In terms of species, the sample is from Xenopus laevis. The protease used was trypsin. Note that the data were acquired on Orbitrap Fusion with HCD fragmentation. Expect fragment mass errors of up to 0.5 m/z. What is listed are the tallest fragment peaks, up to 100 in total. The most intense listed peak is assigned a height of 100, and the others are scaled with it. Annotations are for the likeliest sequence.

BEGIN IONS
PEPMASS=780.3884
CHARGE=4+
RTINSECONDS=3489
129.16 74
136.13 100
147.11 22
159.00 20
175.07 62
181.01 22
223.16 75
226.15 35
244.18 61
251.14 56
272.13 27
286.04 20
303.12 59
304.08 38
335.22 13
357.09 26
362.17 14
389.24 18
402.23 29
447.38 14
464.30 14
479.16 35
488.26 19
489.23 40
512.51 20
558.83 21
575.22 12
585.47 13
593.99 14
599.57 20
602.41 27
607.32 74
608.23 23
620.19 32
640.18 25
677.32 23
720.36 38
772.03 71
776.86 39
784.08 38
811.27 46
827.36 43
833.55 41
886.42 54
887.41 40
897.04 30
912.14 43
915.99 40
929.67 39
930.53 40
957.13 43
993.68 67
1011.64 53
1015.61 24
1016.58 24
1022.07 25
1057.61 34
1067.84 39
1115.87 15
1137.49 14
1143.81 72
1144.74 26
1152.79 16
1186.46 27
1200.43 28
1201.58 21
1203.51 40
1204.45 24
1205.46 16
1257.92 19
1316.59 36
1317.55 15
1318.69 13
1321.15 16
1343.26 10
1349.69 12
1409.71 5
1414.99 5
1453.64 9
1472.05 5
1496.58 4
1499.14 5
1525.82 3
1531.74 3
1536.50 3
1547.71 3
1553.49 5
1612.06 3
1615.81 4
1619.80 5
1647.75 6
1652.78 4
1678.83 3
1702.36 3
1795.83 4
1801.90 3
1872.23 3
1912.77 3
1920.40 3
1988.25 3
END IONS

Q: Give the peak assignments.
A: [(136.13, "Y immonium"), (175.07, "y1"), (223.16, "a2"), (251.14, "b2"), (286.04, "y2-NH3"), (303.12, "y2"), (362.17, "b3-H2O"), (402.23, "y3"), (479.16, "b4"), (489.23, "y4"), (602.41, "y9 2+ or y15-H2O 3+"), (607.32, "b5"), (608.23, "b5 iso1"), (640.18, "y5"), (677.32, "b12 2+"), (720.36, "b6"), (776.86, "y12 2+"), (784.08, "b14 2+"), (827.36, "b21 3+"), (833.55, "b15 2+ or b7"), (912.14, "y15 2+"), (957.13, "y24 3+"), (993.68, "y16 2+"), (1057.61, "y17 2+"), (1143.81, "y19 2+"), (1186.46, "y9-NH3"), (1200.43, "y20 2+"), (1203.51, "y9"), (1204.45, "y9 iso1"), (1316.59, "y10"), (1317.55, "y10 iso1"), (1453.64, "y11")]

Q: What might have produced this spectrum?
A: HIEVQILGDKYGNVVHLYERDC(+47.98)SVQR - 85%

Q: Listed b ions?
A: b2, b4, b5, b6, b12, b14 and b21.

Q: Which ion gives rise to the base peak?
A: m/z 136.13 is Y immonium: the immonium ion of tyrosine.

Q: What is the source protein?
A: Pyruvate carboxylase (pc.L, A0A974D4L2), residues 244 to 269.

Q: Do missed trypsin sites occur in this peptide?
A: Uncut after K10 and R20; total 2.